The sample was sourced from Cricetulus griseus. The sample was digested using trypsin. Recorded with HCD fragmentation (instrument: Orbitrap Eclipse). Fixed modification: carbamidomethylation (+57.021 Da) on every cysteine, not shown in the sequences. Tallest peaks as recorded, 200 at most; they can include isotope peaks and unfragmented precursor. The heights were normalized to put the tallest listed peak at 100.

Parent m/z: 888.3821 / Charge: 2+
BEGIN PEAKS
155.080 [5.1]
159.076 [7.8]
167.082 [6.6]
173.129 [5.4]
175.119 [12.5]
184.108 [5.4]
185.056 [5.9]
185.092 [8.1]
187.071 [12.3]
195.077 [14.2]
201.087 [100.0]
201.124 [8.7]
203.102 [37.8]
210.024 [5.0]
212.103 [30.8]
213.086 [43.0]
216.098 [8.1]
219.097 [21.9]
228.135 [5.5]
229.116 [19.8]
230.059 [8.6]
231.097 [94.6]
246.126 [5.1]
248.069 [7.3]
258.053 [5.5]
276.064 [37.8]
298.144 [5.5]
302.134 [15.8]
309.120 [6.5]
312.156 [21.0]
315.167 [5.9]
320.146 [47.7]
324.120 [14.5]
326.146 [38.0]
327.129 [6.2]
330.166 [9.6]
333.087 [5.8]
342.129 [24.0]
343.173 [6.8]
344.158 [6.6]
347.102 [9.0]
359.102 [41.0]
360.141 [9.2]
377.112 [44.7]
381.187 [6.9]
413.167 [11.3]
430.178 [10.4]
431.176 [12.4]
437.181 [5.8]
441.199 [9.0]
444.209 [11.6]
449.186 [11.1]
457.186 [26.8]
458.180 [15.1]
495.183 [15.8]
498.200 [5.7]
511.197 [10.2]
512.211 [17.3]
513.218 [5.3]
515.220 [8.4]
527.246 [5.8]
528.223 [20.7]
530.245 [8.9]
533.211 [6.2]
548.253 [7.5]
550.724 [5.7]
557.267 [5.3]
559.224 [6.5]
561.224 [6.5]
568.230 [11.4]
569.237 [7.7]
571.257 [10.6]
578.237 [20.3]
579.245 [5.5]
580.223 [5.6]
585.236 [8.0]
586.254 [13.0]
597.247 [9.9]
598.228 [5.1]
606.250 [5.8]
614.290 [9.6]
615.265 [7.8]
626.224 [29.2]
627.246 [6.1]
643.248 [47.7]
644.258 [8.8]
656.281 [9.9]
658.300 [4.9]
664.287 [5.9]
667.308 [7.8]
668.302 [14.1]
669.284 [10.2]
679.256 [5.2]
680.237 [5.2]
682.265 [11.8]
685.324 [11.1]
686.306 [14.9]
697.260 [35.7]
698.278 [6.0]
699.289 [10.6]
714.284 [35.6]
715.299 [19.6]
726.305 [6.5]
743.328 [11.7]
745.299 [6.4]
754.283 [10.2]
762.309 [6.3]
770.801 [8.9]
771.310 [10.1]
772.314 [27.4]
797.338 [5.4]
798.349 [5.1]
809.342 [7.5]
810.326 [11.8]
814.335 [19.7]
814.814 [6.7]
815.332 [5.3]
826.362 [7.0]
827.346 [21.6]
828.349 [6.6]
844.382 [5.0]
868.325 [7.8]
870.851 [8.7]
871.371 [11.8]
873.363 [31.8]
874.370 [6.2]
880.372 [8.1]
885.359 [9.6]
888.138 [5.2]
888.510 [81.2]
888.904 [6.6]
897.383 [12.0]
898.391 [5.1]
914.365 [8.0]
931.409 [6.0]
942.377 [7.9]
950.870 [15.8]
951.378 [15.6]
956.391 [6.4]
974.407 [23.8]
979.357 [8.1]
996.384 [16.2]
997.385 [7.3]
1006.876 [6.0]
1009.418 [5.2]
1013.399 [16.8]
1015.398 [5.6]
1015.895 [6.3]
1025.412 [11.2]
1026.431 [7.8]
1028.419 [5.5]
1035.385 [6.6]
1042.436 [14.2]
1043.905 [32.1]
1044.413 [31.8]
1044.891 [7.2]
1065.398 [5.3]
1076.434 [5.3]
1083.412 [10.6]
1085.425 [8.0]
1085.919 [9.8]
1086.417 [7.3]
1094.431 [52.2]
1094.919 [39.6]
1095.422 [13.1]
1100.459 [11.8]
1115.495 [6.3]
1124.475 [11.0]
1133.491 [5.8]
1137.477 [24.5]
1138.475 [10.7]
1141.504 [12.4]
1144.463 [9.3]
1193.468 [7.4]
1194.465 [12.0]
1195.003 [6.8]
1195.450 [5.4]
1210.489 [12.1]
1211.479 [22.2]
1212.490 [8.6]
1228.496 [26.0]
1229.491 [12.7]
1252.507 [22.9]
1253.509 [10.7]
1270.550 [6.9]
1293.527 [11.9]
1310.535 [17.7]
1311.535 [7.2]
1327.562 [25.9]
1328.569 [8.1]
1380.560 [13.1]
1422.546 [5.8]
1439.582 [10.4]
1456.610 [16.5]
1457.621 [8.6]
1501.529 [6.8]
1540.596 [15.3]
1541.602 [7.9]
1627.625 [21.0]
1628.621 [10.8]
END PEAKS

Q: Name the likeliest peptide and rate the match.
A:
#1 GEPNNMAGNQSQVETEA (prob. 90%)

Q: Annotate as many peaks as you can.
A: 159.076 is a2; 187.071 is b2; 201.087 is y2-H2O; 219.097 is y2; 302.134 is y3-H2O; 312.156 is int. VET-H2O; 315.167 is int. SQV; 320.146 is y3; 326.146 is int. PNN; 330.166 is int. VET; 342.129 is int. ETE-H2O; 344.158 is int. QSQ; 360.141 is int. ETE; 431.176 is y4-H2O; 444.209 is int. SQVE; 449.186 is y4; 457.186 is int. PNNM; 495.183 is b5-NH3; 512.211 is b5; 513.218 is b5 iso1; 528.223 is int. PNNMA; 530.245 is y5-H2O; 548.253 is y5; 626.224 is b6-NH3; 643.248 is b6; 658.300 is y6-H2O; 697.260 is b7-NH3; 714.284 is b7; 754.283 is b8-NH3; 771.310 is b8; 868.325 is b9-NH3; 885.359 is b9; 996.384 is b10-NH3; 997.385 is b10-NH3 iso1; 1013.399 is b10; 1083.412 is b11-NH3; 1100.459 is b11; 1115.495 is y11-H2O; 1133.491 is y11; 1210.489 is b12-H2O; 1211.479 is b12-NH3; 1212.490 is b12-NH3 iso1; 1228.496 is b12; 1229.491 is b12 iso1; 1310.535 is b13-NH3; 1311.535 is b13-NH3 iso1; 1327.562 is b13; 1328.569 is b13 iso1; 1439.582 is b14-NH3; 1456.610 is b14; 1457.621 is b14 iso1

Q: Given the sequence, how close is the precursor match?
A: The calculated m/z equals 888.3787; accordingly, the error equals +3.9 ppm.

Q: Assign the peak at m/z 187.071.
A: Peak m/z 187.071 -> b2: the first 2 residues (GE), charge 1+.